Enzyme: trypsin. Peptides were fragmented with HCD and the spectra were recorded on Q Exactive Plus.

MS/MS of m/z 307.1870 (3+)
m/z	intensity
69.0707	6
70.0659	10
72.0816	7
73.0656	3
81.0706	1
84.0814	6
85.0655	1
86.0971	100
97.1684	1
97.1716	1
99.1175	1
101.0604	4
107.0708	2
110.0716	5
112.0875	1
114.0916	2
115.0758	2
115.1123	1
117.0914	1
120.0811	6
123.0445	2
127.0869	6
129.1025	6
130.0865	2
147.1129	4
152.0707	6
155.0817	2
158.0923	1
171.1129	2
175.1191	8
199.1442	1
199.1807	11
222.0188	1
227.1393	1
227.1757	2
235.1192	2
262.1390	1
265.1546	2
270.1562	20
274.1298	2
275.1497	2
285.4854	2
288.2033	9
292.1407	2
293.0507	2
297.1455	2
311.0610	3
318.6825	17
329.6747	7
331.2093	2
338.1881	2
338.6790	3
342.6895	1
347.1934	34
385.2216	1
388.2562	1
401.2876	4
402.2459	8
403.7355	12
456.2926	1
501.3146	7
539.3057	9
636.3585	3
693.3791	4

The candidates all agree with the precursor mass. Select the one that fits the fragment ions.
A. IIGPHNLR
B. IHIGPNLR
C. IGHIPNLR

Which one? A, IIGPHNLR. Matched b and y ions by option: 11 for A, 4 for B and 5 for C.

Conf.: high, 99%
Ion assignments: y1 175.1191; y2 288.2033; y3 402.2459; y4 539.3057; y4++ 270.1562; y5 636.3585; y5++ 318.6825; y6 693.3791; y6++ 347.1934; y7++ 403.7355; b2 227.1757; y1-NH3 158.0923; y3-NH3 385.2216; y6-NH3++ 338.6790; a2 199.1807; int(GP-CO) 127.0869; int(GP) 155.0817; int(IG) 171.1129; int(PH) 235.1192; int(GPH) 292.1407; P immonium 70.0659; L/I immonium 86.0971; H immonium 110.0716; R-NH3 immonium 112.0875